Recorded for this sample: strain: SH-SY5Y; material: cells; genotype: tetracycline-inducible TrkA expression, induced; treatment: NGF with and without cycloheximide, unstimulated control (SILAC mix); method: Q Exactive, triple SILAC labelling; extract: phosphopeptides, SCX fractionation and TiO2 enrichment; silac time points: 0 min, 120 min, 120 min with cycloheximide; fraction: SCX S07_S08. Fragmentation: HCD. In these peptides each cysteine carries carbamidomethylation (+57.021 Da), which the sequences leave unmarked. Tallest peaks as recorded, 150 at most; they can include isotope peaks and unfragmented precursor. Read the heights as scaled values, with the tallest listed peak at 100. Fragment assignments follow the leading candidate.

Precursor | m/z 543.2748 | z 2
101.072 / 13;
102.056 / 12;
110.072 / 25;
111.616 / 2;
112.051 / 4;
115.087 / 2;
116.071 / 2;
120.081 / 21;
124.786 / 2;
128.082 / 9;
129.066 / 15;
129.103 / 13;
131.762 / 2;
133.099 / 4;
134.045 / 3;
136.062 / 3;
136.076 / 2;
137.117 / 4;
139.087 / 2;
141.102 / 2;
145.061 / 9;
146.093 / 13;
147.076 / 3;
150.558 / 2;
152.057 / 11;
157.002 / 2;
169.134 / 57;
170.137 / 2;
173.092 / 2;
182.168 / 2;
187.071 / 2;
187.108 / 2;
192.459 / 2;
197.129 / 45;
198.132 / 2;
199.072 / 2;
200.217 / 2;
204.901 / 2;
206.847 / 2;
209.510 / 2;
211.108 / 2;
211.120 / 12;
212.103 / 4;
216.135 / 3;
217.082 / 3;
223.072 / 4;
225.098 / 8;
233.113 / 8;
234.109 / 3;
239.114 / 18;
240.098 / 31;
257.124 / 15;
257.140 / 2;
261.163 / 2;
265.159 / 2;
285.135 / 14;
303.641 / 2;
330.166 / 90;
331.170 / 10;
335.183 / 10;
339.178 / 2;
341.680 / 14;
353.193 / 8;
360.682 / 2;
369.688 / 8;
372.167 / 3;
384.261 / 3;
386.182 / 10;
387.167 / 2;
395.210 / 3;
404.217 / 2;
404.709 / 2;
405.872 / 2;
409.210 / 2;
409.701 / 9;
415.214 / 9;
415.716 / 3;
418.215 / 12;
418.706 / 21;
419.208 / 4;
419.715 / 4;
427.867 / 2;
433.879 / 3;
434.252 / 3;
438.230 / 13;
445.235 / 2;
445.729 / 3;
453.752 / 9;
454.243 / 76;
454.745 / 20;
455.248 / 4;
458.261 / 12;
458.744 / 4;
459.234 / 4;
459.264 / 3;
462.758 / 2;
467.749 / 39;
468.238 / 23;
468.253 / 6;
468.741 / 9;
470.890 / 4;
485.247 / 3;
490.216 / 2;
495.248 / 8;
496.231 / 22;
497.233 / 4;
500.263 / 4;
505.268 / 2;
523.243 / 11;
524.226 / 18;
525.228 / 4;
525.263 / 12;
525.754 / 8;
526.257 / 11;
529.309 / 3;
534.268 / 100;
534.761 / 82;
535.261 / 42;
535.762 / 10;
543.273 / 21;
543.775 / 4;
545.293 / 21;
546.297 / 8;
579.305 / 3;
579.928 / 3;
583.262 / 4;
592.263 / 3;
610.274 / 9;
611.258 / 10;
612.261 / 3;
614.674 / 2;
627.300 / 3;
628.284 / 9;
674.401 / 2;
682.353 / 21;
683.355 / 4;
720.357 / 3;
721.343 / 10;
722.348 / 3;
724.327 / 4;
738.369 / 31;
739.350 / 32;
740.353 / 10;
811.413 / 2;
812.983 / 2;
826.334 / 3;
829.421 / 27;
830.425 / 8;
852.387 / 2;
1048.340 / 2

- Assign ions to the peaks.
  134.045 = y1 +D, 233.113 = y2 +V, 330.166 = y3 +P, 458.261 = y4 +K, 545.293 = y5 +S, 682.353 = y6 +H, 341.680 = y6++, 829.421 = y7 +F, 415.214 = y7++, 257.124 = b2 +QQ, 628.284 = b5 +FHS, 811.413 = y7-H2O, 239.114 = b2-H2O, 240.098 = b2-NH3, 386.182 = b3-H2O, 387.167 = b3-NH3, 523.243 = b4-H2O, 524.226 = b4-NH3, 610.274 = b5-H2O, 611.258 = b5-NH3, 738.369 = b6-H2O, 739.350 = b6-NH3, 369.688 = b6-H2O++, 418.215 = b7-H2O++, 418.706 = b7-NH3++, 467.749 = b8-H2O++, 468.238 = b8-NH3++, 101.072 = a1, 534.268 = precursor-H2O++, 534.761 = precursor-NH3++, 543.273 = precursor++, 169.134 = internal-PV-CO, 197.129 = internal-PV, 216.135 = internal-SK, 225.098 = internal-HS, 257.140 = internal-FH-CO, 285.135 = internal-FH, 335.183 = internal-HSK-H2O, 353.193 = internal-HSK, 372.167 = internal-FHS, 500.263 = internal-FHSK, 110.072 = Imm-H, 120.081 = Imm-F, 170.137 = internal-PV-CO 13C, 198.132 = internal-PV 13C, 331.170 = y3 13C, 415.716 = y7++ 13C, 419.208 = b7-NH3++ 13C, 459.264 = y4 13C, 468.253 = b8-H2O++ 13C, 468.741 = b8-NH3++ 13C, 525.228 = b4-NH3 13C, 535.261 = precursor-NH3++ 13C, 535.762 = precursor-NH3++ 13C2, 543.775 = precursor++ 13C, 546.297 = y5 13C, 612.261 = b5-NH3 13C, 683.355 = y6 13C, 740.353 = b6-NH3 13C, 830.425 = y7 13C

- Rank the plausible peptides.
  QQFHSKPVD
ID confidence: 99%
Next best: none

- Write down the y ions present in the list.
  y1, y2, y3, y4, y5, y6 and y7.

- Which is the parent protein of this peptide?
  ATP-dependent RNA helicase DDX42 (DDX42, Q86XP3), residues 100 to 108.

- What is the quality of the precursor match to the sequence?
  Compared with the calculated m/z (543.2724), the error amounts to +4.5 ppm.

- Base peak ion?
  m/z 534.268, ion precursor-H2O++, the whole peptide after loss of water.